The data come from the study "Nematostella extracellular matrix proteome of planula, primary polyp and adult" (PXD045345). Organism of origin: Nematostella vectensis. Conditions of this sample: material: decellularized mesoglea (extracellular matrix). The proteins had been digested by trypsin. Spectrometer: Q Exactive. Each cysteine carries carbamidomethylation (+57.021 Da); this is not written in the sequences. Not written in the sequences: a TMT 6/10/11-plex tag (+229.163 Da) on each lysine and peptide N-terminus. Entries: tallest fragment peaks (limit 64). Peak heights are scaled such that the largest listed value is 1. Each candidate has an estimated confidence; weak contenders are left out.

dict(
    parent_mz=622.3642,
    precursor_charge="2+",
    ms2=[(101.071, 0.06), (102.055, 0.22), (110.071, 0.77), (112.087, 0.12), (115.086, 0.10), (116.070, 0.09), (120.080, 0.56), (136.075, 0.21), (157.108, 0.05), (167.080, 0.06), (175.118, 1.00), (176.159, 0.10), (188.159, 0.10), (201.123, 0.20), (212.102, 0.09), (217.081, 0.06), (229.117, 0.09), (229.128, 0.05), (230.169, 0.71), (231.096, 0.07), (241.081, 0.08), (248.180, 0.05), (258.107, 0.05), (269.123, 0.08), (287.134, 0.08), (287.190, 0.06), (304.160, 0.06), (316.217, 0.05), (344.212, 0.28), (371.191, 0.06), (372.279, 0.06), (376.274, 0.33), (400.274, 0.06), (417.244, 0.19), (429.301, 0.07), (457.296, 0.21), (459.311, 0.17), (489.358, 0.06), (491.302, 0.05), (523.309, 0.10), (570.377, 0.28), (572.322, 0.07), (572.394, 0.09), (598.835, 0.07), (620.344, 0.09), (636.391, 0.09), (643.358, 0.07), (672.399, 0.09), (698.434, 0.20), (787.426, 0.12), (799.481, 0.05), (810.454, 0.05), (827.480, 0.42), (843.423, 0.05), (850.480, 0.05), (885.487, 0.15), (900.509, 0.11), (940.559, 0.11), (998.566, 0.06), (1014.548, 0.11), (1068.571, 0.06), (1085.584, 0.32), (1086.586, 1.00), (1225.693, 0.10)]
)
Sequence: NILQEIER [99%]
Monoisotopic mass: 1242.7135 Da | Explained intensity: 42% | Cleavages seen: 7 of 7 | Organism: Nematostella vectensis
Ions assigned:
| m/z | ion |
|---|---|
| 101.07 | Imm-Q |
| 102.06 | Imm-E |
| 112.09 | Imm-R-NH3 |
| 157.11 | y1-H2O |
| 175.12 | y1 |
| 230.17 | tag ion |
| 287.13 | y2-NH3 |
| 304.16 | y2 |
| 316.22 | a1 |
| 344.21 | b1 |
| 371.19 | internal LQE |
| 417.24 | y3 |
| 429.30 | a2 |
| 457.30 | b2 |
| 570.38 | b3 |
| 698.43 | b4 |
| 787.43 | y6 |
| 799.48 | a5 |
| 810.45 | b5-NH3 |
| 827.48 | b5 |
| 900.51 | y7 |
| 940.56 | b6 |